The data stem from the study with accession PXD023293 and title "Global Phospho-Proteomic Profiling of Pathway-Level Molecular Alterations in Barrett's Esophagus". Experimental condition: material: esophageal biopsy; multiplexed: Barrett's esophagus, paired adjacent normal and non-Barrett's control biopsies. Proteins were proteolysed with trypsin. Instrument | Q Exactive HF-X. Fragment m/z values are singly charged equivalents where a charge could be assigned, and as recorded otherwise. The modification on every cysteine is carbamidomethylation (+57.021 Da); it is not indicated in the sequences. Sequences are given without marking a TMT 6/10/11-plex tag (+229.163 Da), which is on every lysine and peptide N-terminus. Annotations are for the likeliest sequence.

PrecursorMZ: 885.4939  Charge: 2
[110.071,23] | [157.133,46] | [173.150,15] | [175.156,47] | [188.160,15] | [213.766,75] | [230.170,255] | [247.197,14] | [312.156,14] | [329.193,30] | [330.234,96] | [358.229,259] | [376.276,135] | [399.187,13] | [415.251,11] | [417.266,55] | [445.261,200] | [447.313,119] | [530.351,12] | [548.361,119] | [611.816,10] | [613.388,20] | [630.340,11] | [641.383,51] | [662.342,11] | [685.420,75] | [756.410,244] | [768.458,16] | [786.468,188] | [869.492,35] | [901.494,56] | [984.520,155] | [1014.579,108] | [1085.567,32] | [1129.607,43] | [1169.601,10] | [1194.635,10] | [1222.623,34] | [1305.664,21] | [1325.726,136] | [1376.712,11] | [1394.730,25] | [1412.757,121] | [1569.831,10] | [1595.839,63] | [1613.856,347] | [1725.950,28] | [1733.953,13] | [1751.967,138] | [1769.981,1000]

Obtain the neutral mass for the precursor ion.
Computed: 1768.973 Da. Method: (m/z − 1.00728) × 2.

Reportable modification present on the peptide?
None to report.

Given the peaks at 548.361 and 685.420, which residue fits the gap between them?
The residue matching the gap of 137.059 is histidine (H), residue mass 137.059.

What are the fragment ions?
376.276 = y1; 447.313 = y2; 548.361 = y3; 685.420 = y4; 786.468 = y5; 901.494 = y6; 1014.579 = y7; 1129.607 = y8; 1325.726 = y10; 1412.757 = y11; 358.229 = b1; 445.261 = b2; 641.383 = b4; 756.410 = b5; 869.492 = b6; 984.520 = b7; 1085.567 = b8; 1222.623 = b9; 611.816 = b9 2+; 662.342 = b10 2+; 530.351 = y3-H2O; 768.458 = y5-H2O; 1305.664 = b10-H2O; 1376.712 = b11-H2O; 330.234 = a1; 417.266 = a2; 613.388 = a4; 1194.635 = a9; 1769.981 = prec; 312.156 = internal-PVD; 399.187 = internal-SPVD; 110.071 = immonium H; 230.170 = cleaved tag

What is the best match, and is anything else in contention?
QSPVDIDTHTAK
Conf.: firm, 99%
Close rivals: none in contention